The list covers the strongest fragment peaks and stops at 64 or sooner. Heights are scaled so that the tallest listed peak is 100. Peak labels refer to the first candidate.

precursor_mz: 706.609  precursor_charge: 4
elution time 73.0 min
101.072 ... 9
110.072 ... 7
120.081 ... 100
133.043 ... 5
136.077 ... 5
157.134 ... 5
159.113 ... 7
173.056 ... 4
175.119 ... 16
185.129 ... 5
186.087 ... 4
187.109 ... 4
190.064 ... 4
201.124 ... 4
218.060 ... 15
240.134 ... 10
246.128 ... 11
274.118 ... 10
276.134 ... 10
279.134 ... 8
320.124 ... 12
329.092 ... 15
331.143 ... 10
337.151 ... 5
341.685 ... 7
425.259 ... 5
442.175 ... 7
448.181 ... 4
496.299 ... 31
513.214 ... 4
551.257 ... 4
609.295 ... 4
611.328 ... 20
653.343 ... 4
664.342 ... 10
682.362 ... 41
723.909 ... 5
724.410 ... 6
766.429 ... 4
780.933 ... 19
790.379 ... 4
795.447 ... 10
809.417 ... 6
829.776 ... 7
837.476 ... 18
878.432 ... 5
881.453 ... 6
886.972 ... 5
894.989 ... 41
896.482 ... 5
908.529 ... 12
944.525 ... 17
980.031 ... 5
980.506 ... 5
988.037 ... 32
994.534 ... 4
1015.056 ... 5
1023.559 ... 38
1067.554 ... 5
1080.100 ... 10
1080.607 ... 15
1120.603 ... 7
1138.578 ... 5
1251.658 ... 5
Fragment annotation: 120.081 is imm. F; 894.989 is y16++; 682.362 is y6+; 1023.559 is y9+; 988.037 is y18++; 496.299 is y4+; 611.328 is y5+; 780.933 is y14++; 837.476 is y15++; 944.525 is y17++; 175.119 is y1+; 218.060 is GC[Carbamidomethyl] internal; 1080.607 is y20++ iso1; 320.124 is b3+; 908.529 is y8+; 331.143 is GC[Carbamidomethyl]L internal; 1080.100 is y20++; 276.134 is FQ internal; 795.447 is y7+; 101.072 is imm. Q; 1120.603 is y10+; 341.685 is y6++; 159.113 is SV-CO internal; 110.072 is imm. H; 724.410 is y13++ iso1; 425.259 is y3+; 723.909 is y13++; 133.043 is imm. C(cam); 185.129 is LA internal; 157.134 is LA-CO internal; 186.087 is QG internal; 173.056 is b2+; 190.064 is GC[Carbamidomethyl]-CO internal; 187.109 is SV internal; 448.181 is b4+
Peptide matches:
1) DGFQGC[Carbamidomethyl]LASVDLNGRLPDLIADALHR [very strong]
PTMs: carbamidomethylation on C6
Monoisotopic mass: 2822.4134 Da
Share of listed intensity explained: 76%
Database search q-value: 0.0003
Residues the ladder does not order: D1-G2, G5-C6, L7-A8, G14-L16, L24-H25

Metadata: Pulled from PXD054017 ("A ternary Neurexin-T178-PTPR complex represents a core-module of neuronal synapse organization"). The study's record names Mus musculus and Rattus norvegicus. Digest: trypsin.